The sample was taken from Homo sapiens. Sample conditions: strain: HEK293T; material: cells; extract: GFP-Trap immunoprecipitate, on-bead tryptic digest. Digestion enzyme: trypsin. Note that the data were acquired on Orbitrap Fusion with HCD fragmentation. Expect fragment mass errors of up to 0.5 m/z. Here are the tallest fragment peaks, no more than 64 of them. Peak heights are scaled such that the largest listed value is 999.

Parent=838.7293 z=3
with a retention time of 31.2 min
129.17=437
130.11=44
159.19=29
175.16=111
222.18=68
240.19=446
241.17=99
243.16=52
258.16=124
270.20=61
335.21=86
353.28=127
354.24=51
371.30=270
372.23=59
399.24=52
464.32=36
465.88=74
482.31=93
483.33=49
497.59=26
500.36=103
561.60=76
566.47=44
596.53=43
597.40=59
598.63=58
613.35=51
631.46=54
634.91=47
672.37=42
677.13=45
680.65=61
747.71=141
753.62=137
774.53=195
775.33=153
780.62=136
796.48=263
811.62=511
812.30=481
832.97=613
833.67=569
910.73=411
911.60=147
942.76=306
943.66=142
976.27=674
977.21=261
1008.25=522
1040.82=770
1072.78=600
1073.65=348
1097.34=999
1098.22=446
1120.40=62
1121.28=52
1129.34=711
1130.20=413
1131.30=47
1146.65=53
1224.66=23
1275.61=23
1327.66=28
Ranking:
#1 EKLEMEMEAARHEHQVM[Oxidation]LMR (tentative)
#2 EKLEMEMEAARHEHQVMLM[Oxidation]R (doubtful)
Positional isomers that this scan does not fully resolve.
Precursor neutral mass: 2513.166 Da
Annotated peaks, taking the likeliest candidate: y1 at 175.16; y4 at 566.47; y7++ at 465.88; y10++ at 677.13; y13++ at 812.30; y15++ at 942.76; y16++ at 1008.25; y16+++ at 672.37; y17++ at 1072.78; y18++ at 1129.34; b2 at 258.16; b3 at 371.30; b4 at 500.36; b5 at 631.46; b2-H2O at 240.19; b3-H2O at 353.28; b4-H2O at 482.31; b5-H2O at 613.35; p-H2O+++ at 832.97; b3 13C at 372.23